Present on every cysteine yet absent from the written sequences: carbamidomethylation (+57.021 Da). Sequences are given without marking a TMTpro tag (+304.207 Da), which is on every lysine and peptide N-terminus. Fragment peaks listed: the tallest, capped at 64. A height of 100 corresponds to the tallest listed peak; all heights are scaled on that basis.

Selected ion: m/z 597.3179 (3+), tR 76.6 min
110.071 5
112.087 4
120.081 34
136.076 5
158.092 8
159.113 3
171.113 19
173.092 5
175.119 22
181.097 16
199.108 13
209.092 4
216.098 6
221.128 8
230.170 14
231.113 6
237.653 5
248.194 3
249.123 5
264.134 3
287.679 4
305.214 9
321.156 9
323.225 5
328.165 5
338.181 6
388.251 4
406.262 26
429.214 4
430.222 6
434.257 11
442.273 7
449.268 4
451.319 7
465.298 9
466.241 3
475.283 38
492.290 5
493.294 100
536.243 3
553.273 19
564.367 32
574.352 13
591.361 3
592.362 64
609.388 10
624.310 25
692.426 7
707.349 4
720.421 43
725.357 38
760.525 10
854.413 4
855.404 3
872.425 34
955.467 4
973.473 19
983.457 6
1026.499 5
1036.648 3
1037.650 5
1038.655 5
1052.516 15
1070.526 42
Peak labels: 175.119 is y1 | 338.181 is y2 | 466.241 is y3 | 553.273 is y4 | 624.310 is y5 | 725.357 is y6 | 872.425 is y7 | 973.473 is y8 | 1070.526 is y9 | 406.262 is b1 | 493.294 is b2 | 592.362 is b3 | 720.421 is b4 | 158.092 is y1-NH3 | 321.156 is y2-NH3 | 536.243 is y4-NH3 | 707.349 is y6-H2O | 854.413 is y7-H2O | 855.404 is y7-NH3 | 955.467 is y8-H2O | 1052.516 is y9-H2O | 475.283 is b2-H2O | 574.352 is b3-H2O | 465.298 is a2 | 564.367 is a3 | 692.426 is a4 | 171.113 is internal PT-CO | 173.092 is internal TA | 181.097 is internal PT-H2O | 199.108 is internal PT | 216.098 is internal SQ | 221.128 is internal TF-CO | 231.113 is internal TF-H2O | 249.123 is internal TF | 112.087 is imm R-NH3 | 120.081 is imm F | 136.076 is imm Y | 305.214 is cleaved tag
Matches:
1. TSVQPTFTASQYR (prob. 0.99)
Modifications: only the fixed ones
Formula: C73[13C]7H125N19[15N]2O25
Calculated monoisotopic mass: 1788.9331 Da
Error: -0.7 ppm
Cleavages seen: 12 of 12
Observed mass: 1788.932 Da

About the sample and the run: The sample was prepared from Homo sapiens. For digestion, trypsin was used. Instrument: Orbitrap Exploris 480 (fragmentation by HCD).